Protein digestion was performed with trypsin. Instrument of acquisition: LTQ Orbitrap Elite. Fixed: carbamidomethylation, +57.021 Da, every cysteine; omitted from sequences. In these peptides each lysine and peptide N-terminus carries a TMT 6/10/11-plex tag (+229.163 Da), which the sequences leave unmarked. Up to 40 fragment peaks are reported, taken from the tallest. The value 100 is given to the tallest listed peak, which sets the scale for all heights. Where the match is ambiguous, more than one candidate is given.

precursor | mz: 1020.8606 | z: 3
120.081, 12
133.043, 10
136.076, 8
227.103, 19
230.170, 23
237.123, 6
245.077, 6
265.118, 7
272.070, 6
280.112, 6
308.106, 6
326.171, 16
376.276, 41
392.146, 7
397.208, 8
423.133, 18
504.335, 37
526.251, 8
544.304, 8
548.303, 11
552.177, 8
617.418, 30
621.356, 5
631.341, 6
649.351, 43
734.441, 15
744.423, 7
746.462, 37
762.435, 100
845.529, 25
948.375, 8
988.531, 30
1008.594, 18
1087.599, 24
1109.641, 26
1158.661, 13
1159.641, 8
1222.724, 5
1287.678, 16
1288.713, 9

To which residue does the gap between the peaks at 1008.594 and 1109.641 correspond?
A gap of 101.047 fits threonine (T), residue mass 101.048.

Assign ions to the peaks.
y1 +K 376.276
y2 +Q 504.335
y3 +L 617.418
y4 +E 746.462
y5 +V 845.529
y6 +Y 1008.594
y7 +T 1109.641
y8 +I 1222.724
b3 +GNF 548.303
b4 +T 649.351
b5 +L 762.435
b7 +PE 988.531
b8 +V 1087.599
b10 +AE 1287.678
b4-H2O 631.341
b5-H2O 744.423
a4 621.356
a5 734.441
internal-PE 227.103
internal-TY-CO 237.123
internal-DE 245.077
internal-TY 265.118
internal-CF-CO 280.112
internal-CF 308.106
internal-PEV 326.171
internal-FDE 392.146
internal-PEVA 397.208
internal-CFD 423.133
internal-PEVAE 526.251
internal-ECFD 552.177
imm F 120.081
imm C(cam) 133.043
imm Y 136.076
whole tag 230.170

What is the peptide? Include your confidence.
1. GNFTLPEVAECFDEITYVELQK (99%)